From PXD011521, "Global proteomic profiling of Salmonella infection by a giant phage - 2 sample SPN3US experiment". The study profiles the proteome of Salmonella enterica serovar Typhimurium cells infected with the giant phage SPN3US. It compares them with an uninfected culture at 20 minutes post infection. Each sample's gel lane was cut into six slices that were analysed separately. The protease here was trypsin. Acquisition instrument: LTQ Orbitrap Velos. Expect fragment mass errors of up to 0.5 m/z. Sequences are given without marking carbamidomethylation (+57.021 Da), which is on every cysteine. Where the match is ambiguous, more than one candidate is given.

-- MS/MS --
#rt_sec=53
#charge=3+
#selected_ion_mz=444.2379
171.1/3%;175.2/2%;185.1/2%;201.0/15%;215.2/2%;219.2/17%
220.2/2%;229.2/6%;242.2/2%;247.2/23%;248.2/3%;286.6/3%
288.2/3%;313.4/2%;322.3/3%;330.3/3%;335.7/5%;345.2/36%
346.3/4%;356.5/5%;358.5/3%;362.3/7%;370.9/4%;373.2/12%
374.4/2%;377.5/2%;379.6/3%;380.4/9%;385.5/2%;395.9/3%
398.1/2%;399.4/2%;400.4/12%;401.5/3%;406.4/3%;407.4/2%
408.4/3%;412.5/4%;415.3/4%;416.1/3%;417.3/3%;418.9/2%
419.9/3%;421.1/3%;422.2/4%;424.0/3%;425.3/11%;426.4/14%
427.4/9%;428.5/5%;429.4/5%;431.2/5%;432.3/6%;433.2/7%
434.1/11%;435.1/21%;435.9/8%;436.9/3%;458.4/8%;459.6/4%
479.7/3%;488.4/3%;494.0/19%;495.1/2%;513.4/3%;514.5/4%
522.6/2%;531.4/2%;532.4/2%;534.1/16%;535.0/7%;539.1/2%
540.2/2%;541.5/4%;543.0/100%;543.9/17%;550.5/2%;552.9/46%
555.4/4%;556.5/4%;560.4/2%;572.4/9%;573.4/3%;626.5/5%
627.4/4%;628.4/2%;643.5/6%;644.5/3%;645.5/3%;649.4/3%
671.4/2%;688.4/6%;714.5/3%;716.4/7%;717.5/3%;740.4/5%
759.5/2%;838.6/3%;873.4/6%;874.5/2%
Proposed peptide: FVPDTQANLGIR - almost certain, 99%
Precursor error: -9.2 ppm
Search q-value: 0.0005
Peak annotations: 175.2 -> y1 | 288.2 -> y2 | 345.2 -> y3 | 458.4 -> y4 | 572.4 -> y5 | 643.5 -> y6 | 543.0 -> y10^2 | 247.2 -> b2 | 560.4 -> b5 | 688.4 -> b6 | 759.5 -> b7 | 380.4 -> b7^2 | 873.4 -> b8 | 494.0 -> b9^2 | 219.2 -> a2 | 573.4 -> y5 13C | 644.5 -> y6 13C | 874.5 -> b8 13C